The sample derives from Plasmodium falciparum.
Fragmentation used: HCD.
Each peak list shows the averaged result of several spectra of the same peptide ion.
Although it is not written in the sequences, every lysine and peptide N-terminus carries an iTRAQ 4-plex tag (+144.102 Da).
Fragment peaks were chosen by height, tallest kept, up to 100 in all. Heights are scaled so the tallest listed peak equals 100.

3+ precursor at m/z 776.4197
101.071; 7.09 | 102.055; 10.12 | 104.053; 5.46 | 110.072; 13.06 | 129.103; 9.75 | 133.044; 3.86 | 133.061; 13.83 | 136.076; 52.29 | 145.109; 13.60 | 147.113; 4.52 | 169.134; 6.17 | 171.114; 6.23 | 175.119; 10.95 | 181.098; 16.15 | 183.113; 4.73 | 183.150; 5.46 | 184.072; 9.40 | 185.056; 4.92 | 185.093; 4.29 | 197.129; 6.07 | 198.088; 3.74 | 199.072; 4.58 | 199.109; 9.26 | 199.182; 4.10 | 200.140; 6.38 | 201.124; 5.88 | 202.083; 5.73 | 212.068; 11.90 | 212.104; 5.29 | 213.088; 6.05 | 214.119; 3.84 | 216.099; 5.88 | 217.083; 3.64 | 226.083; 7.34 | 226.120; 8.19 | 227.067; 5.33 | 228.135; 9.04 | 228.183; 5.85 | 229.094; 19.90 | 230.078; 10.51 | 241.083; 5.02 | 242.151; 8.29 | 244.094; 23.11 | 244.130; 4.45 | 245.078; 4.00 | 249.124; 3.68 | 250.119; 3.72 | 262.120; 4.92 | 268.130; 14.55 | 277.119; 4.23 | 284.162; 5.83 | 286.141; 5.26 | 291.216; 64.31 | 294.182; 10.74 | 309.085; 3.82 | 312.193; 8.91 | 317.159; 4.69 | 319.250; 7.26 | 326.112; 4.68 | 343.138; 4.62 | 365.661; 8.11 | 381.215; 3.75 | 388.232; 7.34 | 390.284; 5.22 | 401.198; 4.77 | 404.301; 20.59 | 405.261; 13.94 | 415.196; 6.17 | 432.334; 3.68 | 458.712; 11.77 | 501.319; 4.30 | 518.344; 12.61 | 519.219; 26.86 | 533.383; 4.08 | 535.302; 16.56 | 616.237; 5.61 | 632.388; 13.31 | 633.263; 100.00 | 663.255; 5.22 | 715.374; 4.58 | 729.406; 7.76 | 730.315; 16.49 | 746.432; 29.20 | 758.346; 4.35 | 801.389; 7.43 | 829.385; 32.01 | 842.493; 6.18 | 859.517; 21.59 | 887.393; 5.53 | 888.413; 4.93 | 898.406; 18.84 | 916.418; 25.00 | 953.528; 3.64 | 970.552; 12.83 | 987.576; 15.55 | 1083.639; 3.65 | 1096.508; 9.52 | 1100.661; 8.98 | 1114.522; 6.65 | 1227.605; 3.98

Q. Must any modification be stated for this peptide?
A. No, nothing to report.

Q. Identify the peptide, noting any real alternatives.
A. GDSDNPVSPTLIQLNNNLK - 99%

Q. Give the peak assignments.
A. y1 = 291.216, y2 = 404.301, y3 = 518.344, y4 = 632.388, y5 = 746.432, y6 = 859.517, y7 = 987.576, y8 = 1100.661, b2 = 317.159, b4 = 519.219, b5 = 633.263, b6 = 730.315, b7 = 829.385, b8 = 916.418, b10 = 1114.522, b11 = 1227.605, y3-NH3 = 501.319, y5-NH3 = 729.406, y6-NH3 = 842.493, y7-NH3 = 970.552, y8-NH3 = 1083.639, y16-H2O(2+) = 953.528, b5-NH3 = 616.237, b8-H2O = 898.406, b10-H2O = 1096.508, a7 = 801.389, a8 = 888.413, int(PV-CO) = 169.134, int(PT-CO) = 171.114, int(PT-H2O) = 181.098, int(SP) = 185.093, int(PV) = 197.129, int(PT) = 199.109, int(LN-CO) = 200.140, int(DN-CO) = 202.083, int(NP) = 212.104, int(LN) = 228.135, int(NN) = 229.094, int(DN) = 230.078, int(IQ) = 242.151, int(SPT-H2O) = 268.130, int(PVS) = 284.162, int(SPT) = 286.141, int(PTL-H2O) = 294.182, int(PTL) = 312.193, int(NNN) = 343.138, int(PVSP) = 381.215, imm Q = 101.071, whole tag = 145.109